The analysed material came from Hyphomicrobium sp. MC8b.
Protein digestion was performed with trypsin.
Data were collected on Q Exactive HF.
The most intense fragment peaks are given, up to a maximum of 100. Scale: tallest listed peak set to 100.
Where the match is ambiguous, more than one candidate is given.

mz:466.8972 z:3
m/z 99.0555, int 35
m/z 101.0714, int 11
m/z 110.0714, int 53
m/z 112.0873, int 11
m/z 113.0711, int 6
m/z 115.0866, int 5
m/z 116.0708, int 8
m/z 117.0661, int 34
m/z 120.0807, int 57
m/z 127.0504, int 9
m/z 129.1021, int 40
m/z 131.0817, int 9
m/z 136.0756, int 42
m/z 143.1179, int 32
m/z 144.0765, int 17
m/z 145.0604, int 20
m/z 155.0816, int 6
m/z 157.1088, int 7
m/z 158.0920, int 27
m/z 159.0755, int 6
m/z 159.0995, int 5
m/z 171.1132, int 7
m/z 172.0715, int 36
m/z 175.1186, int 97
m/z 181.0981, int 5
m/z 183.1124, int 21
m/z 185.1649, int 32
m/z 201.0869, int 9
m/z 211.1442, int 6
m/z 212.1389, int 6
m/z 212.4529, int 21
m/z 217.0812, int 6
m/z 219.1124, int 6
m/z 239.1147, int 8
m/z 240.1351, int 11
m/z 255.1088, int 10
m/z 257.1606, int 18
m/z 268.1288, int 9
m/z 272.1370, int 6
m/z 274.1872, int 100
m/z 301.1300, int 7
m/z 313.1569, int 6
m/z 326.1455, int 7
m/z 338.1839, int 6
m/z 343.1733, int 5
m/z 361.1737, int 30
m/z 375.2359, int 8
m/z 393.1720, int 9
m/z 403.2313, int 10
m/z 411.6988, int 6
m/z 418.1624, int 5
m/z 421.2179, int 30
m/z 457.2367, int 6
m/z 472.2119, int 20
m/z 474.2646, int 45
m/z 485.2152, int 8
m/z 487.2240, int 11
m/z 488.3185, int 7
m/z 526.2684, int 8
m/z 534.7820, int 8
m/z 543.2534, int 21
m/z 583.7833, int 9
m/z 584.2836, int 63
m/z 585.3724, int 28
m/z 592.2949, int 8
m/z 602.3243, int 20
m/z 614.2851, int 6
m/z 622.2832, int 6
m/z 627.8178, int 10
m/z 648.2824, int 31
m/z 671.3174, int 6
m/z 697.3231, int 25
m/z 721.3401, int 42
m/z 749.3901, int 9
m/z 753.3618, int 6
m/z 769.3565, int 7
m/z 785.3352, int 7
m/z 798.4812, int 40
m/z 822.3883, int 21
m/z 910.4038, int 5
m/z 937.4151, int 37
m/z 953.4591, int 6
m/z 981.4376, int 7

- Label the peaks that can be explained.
  175.1186 [y1 +R], 274.1872 [y2 +V], 403.2313 [y3 +E], 474.2646 [y4 +A], 602.3243 [y5 +Q], 749.3901 [y6 +F], 534.7820 [y8^2+ +RY], 592.2949 [y9^2+ +D], 627.8178 [y10^2+ +A], 145.0604 [b2 +GS], 487.2240 [b5 +ADR], 157.1088 [y1-H2O], 158.0920 [y1-NH3], 257.1606 [y2-NH3], 457.2367 [y4-NH3], 526.2684 [y8-NH3^2+], 583.7833 [y9-NH3^2+], 127.0504 [b2-H2O], 117.0661 [a2], 343.1733 [internal ADR], 101.0714 [Q immonium], 112.0873 [R-NH3 immonium], 120.0807 [F immonium], 136.0756 [Y immonium]

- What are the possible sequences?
  GSADRYFQAEVR (confidence 99%)

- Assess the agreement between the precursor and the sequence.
  Calc. m/z 466.8969, error +0.7 ppm.

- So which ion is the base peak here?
  Ion: y2. m/z: 274.1872. Corresponds to the last 2 residues (VR), charge 1+.